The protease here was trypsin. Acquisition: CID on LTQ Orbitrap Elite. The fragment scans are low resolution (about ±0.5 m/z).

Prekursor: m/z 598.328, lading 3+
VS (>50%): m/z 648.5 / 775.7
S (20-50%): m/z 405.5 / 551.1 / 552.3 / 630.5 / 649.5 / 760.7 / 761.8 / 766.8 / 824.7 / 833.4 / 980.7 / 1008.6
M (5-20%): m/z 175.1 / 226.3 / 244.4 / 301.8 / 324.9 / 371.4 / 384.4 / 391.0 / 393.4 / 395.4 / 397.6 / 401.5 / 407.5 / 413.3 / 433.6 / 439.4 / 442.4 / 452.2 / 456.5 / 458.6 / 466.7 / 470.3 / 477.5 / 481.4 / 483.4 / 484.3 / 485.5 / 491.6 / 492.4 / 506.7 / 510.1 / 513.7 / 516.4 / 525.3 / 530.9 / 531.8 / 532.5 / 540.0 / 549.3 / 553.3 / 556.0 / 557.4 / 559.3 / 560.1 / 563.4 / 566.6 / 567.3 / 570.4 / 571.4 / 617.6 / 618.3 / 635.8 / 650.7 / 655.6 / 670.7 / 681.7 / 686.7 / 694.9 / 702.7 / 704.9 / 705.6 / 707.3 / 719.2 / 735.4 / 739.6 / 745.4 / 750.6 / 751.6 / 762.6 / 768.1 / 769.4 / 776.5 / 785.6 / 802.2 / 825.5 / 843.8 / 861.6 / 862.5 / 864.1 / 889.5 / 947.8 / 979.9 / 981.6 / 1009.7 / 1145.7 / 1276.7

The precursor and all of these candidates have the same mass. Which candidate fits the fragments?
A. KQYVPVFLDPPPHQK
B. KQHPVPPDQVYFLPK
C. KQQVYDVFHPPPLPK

C

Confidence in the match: secure, 99%
Assigned peaks: 226.3 y2-H2O | 244.4 y2 | 393.4 y7²⁺ | 466.7 y8²⁺ | 484.3 b4 | 516.4 y9²⁺ | 551.1 y5 | 556.0 y14³⁺ | 630.5 y6-H2O or b5-NH3 | 648.5 y6 | 649.5 y6 isotope | 655.6 y11²⁺ | 670.7 b11²⁺ | 704.9 y12²⁺ | 719.2 b12²⁺ | 745.4 b6-NH3 | 775.7 b13²⁺ | 785.6 y7 | 833.4 y14²⁺ | 861.6 b7 | 1008.6 b8 | 1009.7 b8 isotope | 1145.7 b9